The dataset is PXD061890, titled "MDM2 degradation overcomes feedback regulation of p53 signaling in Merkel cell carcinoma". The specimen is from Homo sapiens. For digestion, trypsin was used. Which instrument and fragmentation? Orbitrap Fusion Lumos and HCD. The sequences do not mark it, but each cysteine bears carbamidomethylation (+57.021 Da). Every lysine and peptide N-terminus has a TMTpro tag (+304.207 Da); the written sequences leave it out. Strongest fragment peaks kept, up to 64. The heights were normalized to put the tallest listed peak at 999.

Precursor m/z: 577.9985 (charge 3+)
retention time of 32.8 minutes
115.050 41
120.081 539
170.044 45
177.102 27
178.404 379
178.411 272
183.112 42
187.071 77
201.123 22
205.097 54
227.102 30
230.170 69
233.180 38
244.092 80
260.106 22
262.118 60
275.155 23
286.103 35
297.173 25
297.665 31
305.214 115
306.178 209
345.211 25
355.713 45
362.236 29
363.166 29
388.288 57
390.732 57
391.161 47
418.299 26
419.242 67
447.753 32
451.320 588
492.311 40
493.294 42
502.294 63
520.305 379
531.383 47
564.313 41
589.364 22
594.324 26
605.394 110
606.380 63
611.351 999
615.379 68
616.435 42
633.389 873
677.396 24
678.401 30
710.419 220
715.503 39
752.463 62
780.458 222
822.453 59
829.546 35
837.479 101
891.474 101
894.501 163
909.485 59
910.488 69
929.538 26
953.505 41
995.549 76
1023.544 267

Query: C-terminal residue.
K = lysine.

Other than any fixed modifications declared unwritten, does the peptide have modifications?
No, nothing to report.

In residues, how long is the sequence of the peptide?
It has 10 residues.

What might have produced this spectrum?
STLTDSLVCK
Reliability: 0.99

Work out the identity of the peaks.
{"y2-17(2+)": 297.665, "tag ion": 305.214, "y2(2+)": 306.178, "y3(2+)": 355.713, "y1": 451.320, "b2": 493.294, "y2-17": 594.324, "b3": 606.380, "y2": 611.351, "y3": 710.419, "b5": 822.453, "b6-18": 891.474, "b6": 909.485}

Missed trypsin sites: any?
Count: 0.

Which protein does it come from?
Elongation factor 2 (EEF2, P13639), residues 33 to 42.

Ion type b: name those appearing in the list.
b2, b3, b5 and b6.

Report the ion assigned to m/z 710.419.
Peak at m/z 710.419, assigned y3: the last 3 residues (VCK), charge 1+.